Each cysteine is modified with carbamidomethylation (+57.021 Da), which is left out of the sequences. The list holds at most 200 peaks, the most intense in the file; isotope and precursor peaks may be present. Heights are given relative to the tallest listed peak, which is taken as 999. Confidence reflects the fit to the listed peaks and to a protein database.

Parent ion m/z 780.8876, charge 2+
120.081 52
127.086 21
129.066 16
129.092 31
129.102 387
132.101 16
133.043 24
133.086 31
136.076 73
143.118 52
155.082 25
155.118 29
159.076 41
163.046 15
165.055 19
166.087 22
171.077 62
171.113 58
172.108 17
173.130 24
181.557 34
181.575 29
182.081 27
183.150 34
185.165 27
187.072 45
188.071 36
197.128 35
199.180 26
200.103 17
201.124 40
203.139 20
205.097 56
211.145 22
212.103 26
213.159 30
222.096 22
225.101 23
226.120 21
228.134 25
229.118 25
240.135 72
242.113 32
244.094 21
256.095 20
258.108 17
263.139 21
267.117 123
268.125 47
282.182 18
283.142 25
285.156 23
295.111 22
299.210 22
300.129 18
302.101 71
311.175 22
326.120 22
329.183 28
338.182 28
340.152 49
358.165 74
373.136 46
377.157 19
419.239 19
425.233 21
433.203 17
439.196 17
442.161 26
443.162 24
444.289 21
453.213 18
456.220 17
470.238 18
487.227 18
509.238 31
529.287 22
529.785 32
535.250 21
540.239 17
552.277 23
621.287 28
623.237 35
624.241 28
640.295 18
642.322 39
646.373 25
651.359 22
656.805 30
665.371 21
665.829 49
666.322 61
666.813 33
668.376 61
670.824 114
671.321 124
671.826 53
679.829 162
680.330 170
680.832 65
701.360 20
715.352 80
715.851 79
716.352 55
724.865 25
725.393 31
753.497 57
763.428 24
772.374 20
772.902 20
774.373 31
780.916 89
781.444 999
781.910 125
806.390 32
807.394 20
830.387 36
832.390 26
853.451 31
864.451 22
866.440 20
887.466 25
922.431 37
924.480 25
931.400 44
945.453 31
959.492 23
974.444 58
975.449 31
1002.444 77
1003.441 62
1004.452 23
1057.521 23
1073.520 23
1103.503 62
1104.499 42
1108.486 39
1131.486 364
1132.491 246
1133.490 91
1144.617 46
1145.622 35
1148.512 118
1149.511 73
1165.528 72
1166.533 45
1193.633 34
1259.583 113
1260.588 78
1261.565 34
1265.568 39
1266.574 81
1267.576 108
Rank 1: DADAIRECAEKVAL
ID confidence: 99%
Alternatives: nothing close
Chemical formula: C64H109N19O24S; Mass error: -0.5 ppm; Share of listed intensity explained: 32%; Backbone bonds with an ion: 10 of 13; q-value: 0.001; Neutral mass: 1559.761 Da; Residues the ladder does not order: D1-A2, I5-R6, E7-C8
Assigned peaks: {"132.10": "y1", "203.14": "y2", "187.07": "b2", "302.10": "b3", "373.14": "b4", "642.32": "b6", "931.40": "b8", "1002.44": "b9", "1131.49": "b10", "1259.58": "b11", "679.83": "b12^2", "715.35": "b13^2", "529.29": "y9-18^2", "621.29": "b11-18^2", "670.82": "b12-18^2", "671.32": "b12-17^2", "159.08": "a2", "974.44": "a9", "772.37": "parent-17^2", "299.21": "int(KVA)", "311.18": "int(AEK-18)", "329.18": "int(AEK)", "133.04": "imm. C(cam)", "671.83": "b12-17^2 iso1", "680.33": "b12^2 iso1", "680.83": "b12^2 iso2", "715.85": "b13^2 iso1", "716.35": "b13^2 iso2", "975.45": "a9 iso1", "1003.44": "b9 iso1", "1004.45": "b9 iso2", "1132.49": "b10 iso1", "1133.49": "b10 iso2", "1260.59": "b11 iso1"}

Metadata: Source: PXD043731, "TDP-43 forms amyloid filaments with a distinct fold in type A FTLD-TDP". Sample source (organism): Homo sapiens. The proteins had been digested by chymotrypsin. Instrument = Orbitrap Eclipse; fragmentation = HCD.